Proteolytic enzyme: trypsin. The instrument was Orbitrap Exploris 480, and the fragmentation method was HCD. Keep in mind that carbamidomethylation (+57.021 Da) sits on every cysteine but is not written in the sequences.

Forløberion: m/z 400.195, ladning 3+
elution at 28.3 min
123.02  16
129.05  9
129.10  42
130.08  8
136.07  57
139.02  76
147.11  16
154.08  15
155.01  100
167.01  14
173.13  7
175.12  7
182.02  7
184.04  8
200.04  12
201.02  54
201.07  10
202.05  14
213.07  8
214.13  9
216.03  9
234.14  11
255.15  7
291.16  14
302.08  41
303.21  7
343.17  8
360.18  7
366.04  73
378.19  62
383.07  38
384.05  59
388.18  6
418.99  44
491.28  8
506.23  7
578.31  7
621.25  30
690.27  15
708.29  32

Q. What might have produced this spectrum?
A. GREYDSISGSK - very strong, 99%

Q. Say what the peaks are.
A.
m/z 129.10: y1-H2O
m/z 130.08: y1-NH3
m/z 136.07: imm(Y)
m/z 147.11: y1
m/z 214.13: b2
m/z 234.14: y2
m/z 291.16: y3
m/z 343.17: b3
m/z 360.18: y4-H2O
m/z 378.19: y4
m/z 491.28: y5
m/z 506.23: b4
m/z 578.31: y6
m/z 621.25: b5
m/z 690.27: b6-H2O
m/z 708.29: b6

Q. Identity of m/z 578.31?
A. For m/z 578.31, the assignment is y6: the last 6 residues (SISGSK), charge 1+.

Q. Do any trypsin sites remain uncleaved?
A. 1 missed, following R2.